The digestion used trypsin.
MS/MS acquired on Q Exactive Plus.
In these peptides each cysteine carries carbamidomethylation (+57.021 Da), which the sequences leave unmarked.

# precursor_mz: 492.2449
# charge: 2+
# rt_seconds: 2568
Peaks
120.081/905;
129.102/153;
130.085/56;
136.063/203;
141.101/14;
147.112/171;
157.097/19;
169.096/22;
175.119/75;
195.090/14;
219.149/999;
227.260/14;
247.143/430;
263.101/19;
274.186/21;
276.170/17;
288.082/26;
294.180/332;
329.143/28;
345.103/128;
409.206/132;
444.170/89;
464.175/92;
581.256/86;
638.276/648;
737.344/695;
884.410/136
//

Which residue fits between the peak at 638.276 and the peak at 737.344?
gap=99.068; residue=valine (V); residue mass=99.068

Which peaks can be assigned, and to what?
immonium F = 120.081; y1-H2O = 129.102; y1-NH3 = 130.085; y1 = 147.112; internal VG = 157.097; a2 = 219.149; b2 = 247.143; internal DF = 263.101; y2-H2O = 276.170; internal GDD = 288.082; y2 = 294.180; internal VGGD = 329.143; internal GGDD = 345.103; y3 = 409.206; y5 = 581.256; y6 = 638.276; y7 = 737.344; y8 = 884.410

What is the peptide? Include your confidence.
{"VFVGGDDFK": 0.99}

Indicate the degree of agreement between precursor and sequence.
Theoretical m/z 492.2453; mass error -0.8 ppm.

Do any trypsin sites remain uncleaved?
Zero.

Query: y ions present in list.
y1, y2, y3, y5, y6, y7 and y8.